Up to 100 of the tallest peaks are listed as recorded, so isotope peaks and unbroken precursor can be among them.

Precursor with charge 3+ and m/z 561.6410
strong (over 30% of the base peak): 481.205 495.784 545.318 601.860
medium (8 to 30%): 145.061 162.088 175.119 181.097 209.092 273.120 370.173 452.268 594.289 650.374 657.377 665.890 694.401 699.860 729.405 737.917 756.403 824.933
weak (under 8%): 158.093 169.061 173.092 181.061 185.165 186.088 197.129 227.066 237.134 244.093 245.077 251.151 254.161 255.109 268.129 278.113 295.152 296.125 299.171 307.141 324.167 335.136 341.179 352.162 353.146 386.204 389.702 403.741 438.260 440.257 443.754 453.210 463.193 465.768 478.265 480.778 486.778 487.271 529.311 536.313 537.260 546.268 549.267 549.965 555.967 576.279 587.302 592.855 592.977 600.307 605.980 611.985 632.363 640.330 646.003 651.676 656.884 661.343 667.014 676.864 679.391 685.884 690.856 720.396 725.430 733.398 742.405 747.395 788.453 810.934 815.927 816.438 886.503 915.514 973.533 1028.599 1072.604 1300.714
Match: (pyro)-QPSGQLVSPRPAGLHR (near certain)
Explained intensity: 77%
Bonds covered: 10 of 15
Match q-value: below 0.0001
From protein: Matrix metalloproteinase-25 (Mmp25, Q3U435)
Taxon: Mus musculus
Residues the ladder does not order: Q1-P2, P11-H15
Marked peaks:
mz,ion
145.06,internal-SG
158.09,y1-17
175.12,y1
181.10,a2
186.09,internal-GQ
209.09,b2
251.15,internal-LH
254.16,internal-PR
255.11,internal-SGQ-18
268.13,a3
273.12,internal-SGQ
278.11,b3-18
295.15,y2-17
296.13,b3
299.17,internal-GQL
335.14,b4-18
353.15,b4
370.17,internal-PSGQ
386.20,internal-SGQL
403.74,y7(2+)
443.75,y8-17(2+)
452.27,y8(2+)
453.21,a5
463.19,b5-18
481.21,b5
486.78,y9-18(2+)
487.27,y9-17(2+)
495.78,y9(2+)
536.31,y10-18(2+)
545.32,y10(2+)
555.97,precursor-17(3+)
576.28,b6-18
592.86,y11-18(2+)
594.29,b6
601.86,y11(2+)
650.37,y6
656.88,y12-18(2+)
657.38,y12-17(2+)
665.89,y12(2+)
685.88,y13-17(2+)
694.40,y13(2+)
729.41,y14-17(2+)
737.92,y14(2+)
886.50,y8-17
973.53,y9-17
1072.60,y10-17

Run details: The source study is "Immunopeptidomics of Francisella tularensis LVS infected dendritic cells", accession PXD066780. The study identifies MHC class II peptides from Francisella tularensis presented by mouse bone marrow-derived dendritic cells infected with the LVS strain or its dsbA deletion mutant, with lipopolysaccharide-stimulated uninfected cells as controls. It also compares the proteomes of in vitro cultured LVS and LVS dsbA mutant bacteria by label-free quantitation. Prep note: protease digestion skipped. MS instrument: Q Exactive.